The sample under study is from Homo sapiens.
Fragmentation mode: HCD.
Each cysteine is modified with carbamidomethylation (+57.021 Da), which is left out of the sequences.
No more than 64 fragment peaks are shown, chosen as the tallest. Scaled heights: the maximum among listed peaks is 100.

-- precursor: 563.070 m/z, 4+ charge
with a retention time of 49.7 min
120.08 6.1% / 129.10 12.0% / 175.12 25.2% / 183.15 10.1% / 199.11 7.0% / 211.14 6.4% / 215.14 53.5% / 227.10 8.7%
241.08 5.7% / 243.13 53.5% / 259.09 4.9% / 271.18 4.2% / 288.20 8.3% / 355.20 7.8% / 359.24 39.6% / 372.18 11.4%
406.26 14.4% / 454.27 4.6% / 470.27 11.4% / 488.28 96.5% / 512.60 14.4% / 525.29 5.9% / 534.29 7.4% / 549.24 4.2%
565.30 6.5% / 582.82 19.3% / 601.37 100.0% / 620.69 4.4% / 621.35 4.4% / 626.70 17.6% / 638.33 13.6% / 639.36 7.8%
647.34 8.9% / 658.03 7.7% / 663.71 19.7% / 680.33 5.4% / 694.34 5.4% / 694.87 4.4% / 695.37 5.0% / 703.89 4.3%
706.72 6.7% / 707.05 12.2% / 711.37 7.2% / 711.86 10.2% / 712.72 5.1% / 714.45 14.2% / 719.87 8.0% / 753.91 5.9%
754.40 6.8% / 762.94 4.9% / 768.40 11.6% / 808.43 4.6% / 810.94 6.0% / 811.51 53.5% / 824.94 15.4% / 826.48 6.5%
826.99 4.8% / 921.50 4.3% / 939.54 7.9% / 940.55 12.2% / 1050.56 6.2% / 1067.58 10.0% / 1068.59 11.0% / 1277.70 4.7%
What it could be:
#1 LEEPEKVDKLQEPLLEALR | 90%
Mods: none
Chemical formula: C100H169N25O33
Matched intensity: 71%
Bonds covered: 11 of 18
Taxon: Homo sapiens
Observed mass: 2248.251 Da
Order taken from the database: P4-Q11
Assigned peaks:
| m/z | ion |
|---|---|
| 175.12 | y1 |
| 183.15 | internal PL-CO |
| 199.11 | internal EP-CO |
| 211.14 | internal PL |
| 215.14 | a2 |
| 227.10 | internal EP |
| 241.08 | internal EE-H2O |
| 243.13 | b2 |
| 259.09 | internal EE |
| 271.18 | y2-NH3 |
| 288.20 | y2 |
| 355.20 | internal PEK |
| 359.24 | y3 |
| 372.18 | b3 |
| 406.26 | y7 2+ |
| 454.27 | internal PEKV |
| 470.27 | y4-H2O |
| 488.28 | y4 |
| 512.60 | b13 3+ |
| 601.37 | y5 |
| 626.70 | y16 3+ |
| 711.37 | b12-NH3 2+ |
| 712.72 | y18 3+ |
| 714.45 | y6 |
| 719.87 | b12 2+ |
| 768.40 | b13 2+ |
| 811.51 | y7 |
| 824.94 | b14 2+ |
| 939.54 | y16 2+ |
| 940.55 | y8 |